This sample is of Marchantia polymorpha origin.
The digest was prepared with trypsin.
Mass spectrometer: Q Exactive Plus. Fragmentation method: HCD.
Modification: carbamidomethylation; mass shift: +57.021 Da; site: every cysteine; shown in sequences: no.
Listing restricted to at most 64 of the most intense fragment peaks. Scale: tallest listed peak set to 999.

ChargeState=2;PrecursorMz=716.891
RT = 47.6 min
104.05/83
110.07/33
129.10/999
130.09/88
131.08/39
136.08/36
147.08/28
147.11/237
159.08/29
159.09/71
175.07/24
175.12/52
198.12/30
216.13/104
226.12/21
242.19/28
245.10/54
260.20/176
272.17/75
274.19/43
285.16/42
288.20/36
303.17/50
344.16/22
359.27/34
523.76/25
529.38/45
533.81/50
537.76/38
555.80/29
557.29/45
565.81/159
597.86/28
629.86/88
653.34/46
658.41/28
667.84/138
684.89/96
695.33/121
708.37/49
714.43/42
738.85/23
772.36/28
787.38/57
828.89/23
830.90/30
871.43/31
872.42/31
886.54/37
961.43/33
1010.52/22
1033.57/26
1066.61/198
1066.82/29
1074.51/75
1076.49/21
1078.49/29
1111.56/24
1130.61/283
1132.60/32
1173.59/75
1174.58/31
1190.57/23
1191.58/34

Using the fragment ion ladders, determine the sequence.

The precursor at m/z 716.891 with charge 2+ has a neutral mass of 1431.767 Da.

With water plus a proton (19.018) as the starting point, the y ladder from the C-terminus reads:
y1 147.11: +128.09 = K
y2 260.20: +113.09 = L/I
y3 359.27: +99.07 = V
y5 529.38: +170.11 = a gap, perhaps A + V, or G + L/I
y6 658.41: +129.03 = E
y8 886.54: +228.13 = a gap, perhaps D + L/I, or E + V
y9 1033.57: +147.03 = M(+15.99)
y10 1130.61: +97.04 = P
From the end of the y ladder to the whole peptide (MH+): 302.16 = a gap, left open

Here is the b series, read from the N-terminus and starting from a proton (1.007):
b2 175.07: +174.06 = a mass that would fit S + S
b3 303.17: +128.10 = K
b? 961.43: +658.26 = a gap, left open
b? 1074.51: +113.08 = L/I
b? 1173.59: +99.08 = V
Delta mass, final b ion to full peptide (MH+ minus water): 241.17 = a gap, perhaps K + L/I

Joining the ladders at b 961.43 and y 529.38: 57.03 = G

These singly charged ions give only part of the sequence: [gap 174.06]KPM[+15.9949][gap 228.13]EGLVLK. L stands for leucine or isoleucine, which have the same mass.

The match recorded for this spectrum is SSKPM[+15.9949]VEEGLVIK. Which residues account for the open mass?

Gap 174.06 -> SS (174.064)
Gap 228.13 -> VE (228.111)
The peptide's calculated mass is 1431.764 Da.

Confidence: firm
Assignments:
129.10 y1-H2O
1130.61 y10
147.11 y1
1066.61 y10-CH4SO
260.20 y2
565.81 y10 2+
684.89 precursor-CH4SO 2+
629.86 y11 2+
130.09 y1-NH3
104.05 imm(M)
1074.51 b10
1173.59 b11
533.81 y10-CH4SO 2+
303.17 b3
708.37 precursor-NH3 2+
529.38 y5
285.16 b3-H2O
537.76 b10 2+
886.54 y8
359.27 y3
961.43 b9
658.41 y6
597.86 y11-CH4SO 2+
242.19 y2-H2O
147.08 a2
1033.57 y9
175.07 b2
344.16 internal PM[+15.9949]V
1010.52 b10-CH4SO